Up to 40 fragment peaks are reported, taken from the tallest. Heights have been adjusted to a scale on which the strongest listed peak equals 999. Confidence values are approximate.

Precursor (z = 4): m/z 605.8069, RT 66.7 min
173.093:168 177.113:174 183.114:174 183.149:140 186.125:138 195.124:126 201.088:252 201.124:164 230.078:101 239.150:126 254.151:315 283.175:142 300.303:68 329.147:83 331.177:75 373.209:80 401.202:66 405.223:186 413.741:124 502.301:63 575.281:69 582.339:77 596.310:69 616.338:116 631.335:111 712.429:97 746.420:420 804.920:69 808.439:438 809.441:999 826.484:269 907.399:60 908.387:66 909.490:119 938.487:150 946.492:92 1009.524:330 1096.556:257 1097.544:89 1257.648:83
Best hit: EAVNDPWTHLYGKYPNIQFK
Conf.: probable
PTMs: none | Formula: C114H162N28O31 | Precursor error: +1.0 ppm | Explained intensity: 19% | Protein: Uncharacterized protein (PF3D7_0711300, Q8IBX7) | Protein's organism: Plasmodium falciparum | Measured neutral mass: 2419.198 Da
Assigned peaks:
| m/z | ion |
|---|---|
| 173.09 | a2 |
| 201.09 | b2 |
| 631.34 | y15^3 |
| 746.42 | y6 |
| 804.92 | y13^2 |
| 909.49 | y7 |
| 946.49 | y15^2 |
| 1257.65 | y10 |

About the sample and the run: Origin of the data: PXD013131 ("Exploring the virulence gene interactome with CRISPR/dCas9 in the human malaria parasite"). The specimen is from Plasmodium falciparum 3D7. The study identifies proteins associated with var virulence gene regulatory elements in Plasmodium falciparum by targeting a tagged, catalytically inactive Cas9 to var promoters or introns, cross-linking, and immunoprecipitating chromatin for label-free proteomics. A non-targeted dCas9 strain served as background control, with replicate immunoprecipitations per strain. Sample conditions: strain: 3D7. The sample was digested using trypsin. Fragment spectra were generated by HCD and measured on Q Exactive HF-X.